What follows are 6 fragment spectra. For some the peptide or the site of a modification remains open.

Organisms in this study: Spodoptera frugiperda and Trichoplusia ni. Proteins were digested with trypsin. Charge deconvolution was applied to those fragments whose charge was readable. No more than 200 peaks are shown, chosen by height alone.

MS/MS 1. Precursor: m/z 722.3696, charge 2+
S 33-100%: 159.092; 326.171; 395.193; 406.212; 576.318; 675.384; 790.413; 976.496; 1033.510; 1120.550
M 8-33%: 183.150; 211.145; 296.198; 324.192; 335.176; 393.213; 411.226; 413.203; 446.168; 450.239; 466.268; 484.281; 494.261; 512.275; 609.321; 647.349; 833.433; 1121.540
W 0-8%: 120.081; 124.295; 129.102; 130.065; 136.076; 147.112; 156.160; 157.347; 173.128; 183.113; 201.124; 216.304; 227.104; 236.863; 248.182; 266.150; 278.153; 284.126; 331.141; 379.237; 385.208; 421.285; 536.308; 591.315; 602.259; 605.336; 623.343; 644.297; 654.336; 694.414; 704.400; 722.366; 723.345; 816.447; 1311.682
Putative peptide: (-18.01)-EVISGWDVGIAGMK
Match confidence: 0.75
Annotation: 129.102 (y1-18) | 147.112 (y1) | 159.092 (immonium W) | 173.128 (internal IS-28) | 183.113 (a2) | 201.124 (internal IS) | 278.153 (y2) | 296.198 (a3) | 324.192 (b3) | 331.141 (internal SGW) | 335.176 (y3) | 385.208 (internal DVGI) | 393.213 (b4-18) | 406.212 (y4) | 411.226 (b4) | 446.168 (internal SGWD) | 450.239 (b5-18) | 576.318 (y6) | 654.336 (b6) | 675.384 (y7) | 722.366 (precursor(2+)) | 790.413 (y8) | 976.496 (y9) | 1033.510 (y10) | 1120.550 (y11)

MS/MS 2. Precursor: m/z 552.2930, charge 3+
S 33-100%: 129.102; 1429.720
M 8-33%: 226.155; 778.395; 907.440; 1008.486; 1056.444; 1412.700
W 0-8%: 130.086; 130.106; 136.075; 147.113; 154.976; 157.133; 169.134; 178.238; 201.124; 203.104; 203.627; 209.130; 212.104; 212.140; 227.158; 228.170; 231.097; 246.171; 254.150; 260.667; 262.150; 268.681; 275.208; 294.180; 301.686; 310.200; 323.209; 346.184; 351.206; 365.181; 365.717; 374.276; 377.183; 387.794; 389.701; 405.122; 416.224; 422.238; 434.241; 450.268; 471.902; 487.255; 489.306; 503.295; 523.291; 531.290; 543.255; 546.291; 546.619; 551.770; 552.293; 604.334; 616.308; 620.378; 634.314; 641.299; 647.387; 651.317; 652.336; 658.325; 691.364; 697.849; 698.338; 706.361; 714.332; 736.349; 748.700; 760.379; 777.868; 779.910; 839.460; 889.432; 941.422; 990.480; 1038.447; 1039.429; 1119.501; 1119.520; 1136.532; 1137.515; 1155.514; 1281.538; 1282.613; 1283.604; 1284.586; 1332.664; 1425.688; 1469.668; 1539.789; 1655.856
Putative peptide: PKPPVQTESSDDVKK
Match confidence: 0.99
Annotation: 129.102 (y1-18) | 130.086 (y1-17) | 130.106 (y1-18 isotope) | 147.113 (y1) | 203.104 (internal TE-28) | 209.130 (b2-17) | 226.155 (b2) | 227.158 (b2 isotope) | 228.170 (internal VK) | 231.097 (internal TE) | 275.208 (y2) | 294.180 (internal PPV) | 323.209 (b3) | 346.184 (y6(2+)) | 365.717 (b7-18(2+)) | 374.276 (y3) | 389.701 (y7(2+)) | 422.238 (internal PPVQ) | 489.306 (y4) | 523.291 (internal PPVQT) | 546.291 (precursor-18(3+)) | 552.293 (precursor(3+)) | 604.334 (y5) | 641.299 (b12(2+)) | 647.387 (b6) | 658.325 (y12-17(2+)) | 691.364 (y6) | 706.361 (y13-18(2+)) | 760.379 (y7-18) | 778.395 (y7) | 889.432 (y8-18) | 907.440 (y8) | 990.480 (y9-18) | 1008.486 (y9) | 1119.520 (y10-17) | 1332.664 (y12) | 1412.700 (y13-17) | 1429.720 (y13) | 1539.789 (y14-18)

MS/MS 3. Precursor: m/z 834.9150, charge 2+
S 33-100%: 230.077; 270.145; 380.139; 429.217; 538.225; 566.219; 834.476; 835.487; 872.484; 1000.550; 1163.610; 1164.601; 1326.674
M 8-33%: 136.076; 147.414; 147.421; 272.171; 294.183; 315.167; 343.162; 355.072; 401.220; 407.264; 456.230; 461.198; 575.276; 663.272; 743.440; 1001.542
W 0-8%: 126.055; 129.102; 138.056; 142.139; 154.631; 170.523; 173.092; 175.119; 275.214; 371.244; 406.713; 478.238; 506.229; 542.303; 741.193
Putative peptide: NN(+0.98)IYYQESLTAVPR
Match confidence: 0.60
Not ruled out: N(+0.98)NIYYQESLTAVPR (0.40)
Positional isomers that this scan does not fully resolve.
Annotation under the best match: 136.076 (immonium Y) | 173.092 (internal TA) | 175.119 (y1) | 230.077 (b2) | 272.171 (y2) | 315.167 (a3) | 343.162 (b3) | 371.244 (y3) | 506.229 (b4) | 743.440 (y7) | 872.484 (y8) | 1000.550 (y9) | 1163.610 (y10) | 1326.674 (y11)

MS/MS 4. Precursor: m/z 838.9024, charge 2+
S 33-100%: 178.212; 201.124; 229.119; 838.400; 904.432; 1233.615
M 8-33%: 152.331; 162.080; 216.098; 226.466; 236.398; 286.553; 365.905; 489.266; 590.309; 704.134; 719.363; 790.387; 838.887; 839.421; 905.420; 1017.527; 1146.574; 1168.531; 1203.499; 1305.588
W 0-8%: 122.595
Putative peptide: DLSQSELNAETN(+0.98)NLK
Match confidence: 0.60
Not ruled out: DLSQSELNAETNN(+0.98)LK (0.40)
Positional isomers that this scan does not fully resolve.
Annotation under the best match: 201.124 (a2) | 216.098 (internal SQ) | 229.119 (b2) | 489.266 (y4) | 590.309 (y5) | 719.363 (y6) | 790.387 (y7) | 904.432 (y8) | 1017.527 (y9) | 1146.574 (y10) | 1233.615 (y11)

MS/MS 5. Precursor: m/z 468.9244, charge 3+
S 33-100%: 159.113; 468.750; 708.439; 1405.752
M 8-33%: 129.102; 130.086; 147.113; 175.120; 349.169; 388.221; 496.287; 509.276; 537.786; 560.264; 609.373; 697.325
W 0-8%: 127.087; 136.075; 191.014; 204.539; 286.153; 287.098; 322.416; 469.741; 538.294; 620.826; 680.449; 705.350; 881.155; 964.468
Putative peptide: ERPLIVHGN(+0.98)GPSK
Match confidence: 0.98
Annotation: 129.102 (y1-18) | 130.086 (y1-17) | 147.113 (y1) | 286.153 (b2) | 349.169 (y7(2+)) | 388.221 (y4) | 496.287 (b4) | 509.276 (b9(2+)) | 537.786 (b10(2+)) | 560.264 (y6) | 609.373 (b5) | 620.826 (b12-18(2+)) | 680.449 (a6) | 697.325 (y7) | 708.439 (b6)

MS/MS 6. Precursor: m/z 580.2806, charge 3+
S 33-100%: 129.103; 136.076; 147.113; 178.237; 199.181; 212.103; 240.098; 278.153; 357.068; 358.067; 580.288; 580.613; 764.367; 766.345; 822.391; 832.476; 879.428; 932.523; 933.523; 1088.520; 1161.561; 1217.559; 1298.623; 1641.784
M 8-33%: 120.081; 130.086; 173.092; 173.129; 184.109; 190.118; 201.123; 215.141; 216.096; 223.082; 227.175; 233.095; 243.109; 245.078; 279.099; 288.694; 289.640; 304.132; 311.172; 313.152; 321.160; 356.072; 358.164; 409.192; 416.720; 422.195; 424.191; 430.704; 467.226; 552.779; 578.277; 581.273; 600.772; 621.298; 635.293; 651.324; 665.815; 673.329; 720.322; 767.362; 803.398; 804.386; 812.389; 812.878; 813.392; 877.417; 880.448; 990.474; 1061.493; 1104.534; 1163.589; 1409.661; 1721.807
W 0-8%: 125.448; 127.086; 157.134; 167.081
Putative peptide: PNTQHGPQIDELMMK
Match confidence: 0.99
Annotation: 129.103 (y1-18) | 130.086 (y1-17) | 147.113 (y1) | 184.109 (a2) | 212.103 (b2) | 216.096 (internal NT) | 245.078 (internal DE) | 278.153 (y2) | 289.640 (b5(2+)) | 313.152 (b3) | 358.164 (b7-17(2+)) | 409.192 (y3) | 422.195 (b8-17(2+)) | 424.191 (b4-17) | 430.704 (b8(2+)) | 552.779 (y9(2+)) | 578.277 (b5) | 600.772 (b11-17(2+)) | 635.293 (b6) | 651.324 (y5) | 665.815 (b12(2+)) | 764.367 (y13(2+)) | 766.345 (y6) | 812.389 (y14-18(2+)) | 812.878 (y14-17(2+)) | 879.428 (y7) | 990.474 (y8-17) | 1088.520 (b10) | 1104.534 (y9) | 1161.561 (y10) | 1217.559 (b11) | 1298.623 (y11) | 1409.661 (y12-17) | 1641.784 (y14)